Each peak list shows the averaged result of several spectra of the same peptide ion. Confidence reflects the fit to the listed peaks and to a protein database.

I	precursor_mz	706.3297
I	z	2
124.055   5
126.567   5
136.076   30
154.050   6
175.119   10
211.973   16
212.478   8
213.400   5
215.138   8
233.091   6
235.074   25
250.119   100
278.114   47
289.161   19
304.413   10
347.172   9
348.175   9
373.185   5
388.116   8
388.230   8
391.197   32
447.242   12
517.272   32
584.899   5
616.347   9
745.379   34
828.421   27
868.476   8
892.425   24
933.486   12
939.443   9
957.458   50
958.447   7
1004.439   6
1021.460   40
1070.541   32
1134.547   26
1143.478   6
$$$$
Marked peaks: 136.076 = imm Y; 175.119 = y1; 250.119 = a2; 278.114 = b2; 289.161 = y2; 388.230 = y3; 391.197 = b3; 517.272 = y4; 616.347 = y5; 745.379 = y6; 828.421 = y7-CH4SO; 892.425 = y7; 957.458 = y8-CH4SO; 958.447 = y8-CH4SO isotope; 1004.439 = y8-NH3; 1021.460 = y8; 1070.541 = y9-CH4SO; 1134.547 = y9
Peptide call: NYLEM[+15.9949]EVEVNR - very strong
Modifications: oxidation on M5
Chemical formula: C59H94N16O22S
Calculated mass: 1410.6449 Da
Matched intensity: 75%
Bonds covered: 9 of 10
Protein match: Chromosome partition protein MukB (mukB, P22523)
Species: Escherichia coli
Order not fixed by the main ion series: N1-Y2

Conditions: The sample analysed here came from Escherichia coli. Fragmentation method: HCD.